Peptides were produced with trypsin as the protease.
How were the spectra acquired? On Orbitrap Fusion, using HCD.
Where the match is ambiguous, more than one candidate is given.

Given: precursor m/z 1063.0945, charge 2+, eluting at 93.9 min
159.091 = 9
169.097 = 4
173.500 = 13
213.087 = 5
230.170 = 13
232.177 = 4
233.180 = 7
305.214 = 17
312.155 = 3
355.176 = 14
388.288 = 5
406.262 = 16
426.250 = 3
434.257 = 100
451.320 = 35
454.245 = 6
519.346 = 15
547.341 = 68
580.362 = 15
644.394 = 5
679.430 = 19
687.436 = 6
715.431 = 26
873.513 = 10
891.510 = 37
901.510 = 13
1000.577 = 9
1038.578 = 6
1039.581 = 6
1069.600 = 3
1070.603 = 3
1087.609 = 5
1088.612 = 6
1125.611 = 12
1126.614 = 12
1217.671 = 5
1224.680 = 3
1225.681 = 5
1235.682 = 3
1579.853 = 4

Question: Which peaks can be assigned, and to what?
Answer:
b(1)+	434.257
b(2)+	547.341
y(5)+	891.510
y(1)+	451.320
b(4)+	715.431
y(3)+	679.430
tag ion	305.214
a(1)+	406.262
y(2)+	580.362
a(2)+	519.346
int PAW	355.176
b(5)+	901.510
y(7)+ 13C	1126.614
y(7)+	1125.611
a(5)+	873.513
imm. W	159.091
b(6)+	1000.577
a(4)+	687.436
y(6)+ 13C	1039.581
y(6)+	1038.578
int PAWV	454.245
b(3)+	644.394
int PD	213.087
b(7)+	1087.609
int PA	169.097
int PDV	312.155
b(7)-H2O+ 13C	1070.603
y(8)+	1224.680
b(7)-H2O+	1069.600

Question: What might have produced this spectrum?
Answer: (tmtpro)-ELPAWVSFPDVEK(tmtpro)
Estimated probability: 0.99

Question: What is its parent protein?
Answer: Extended synaptotagmin-1 (Esyt1, Q9Z1X1), residues 118 to 130.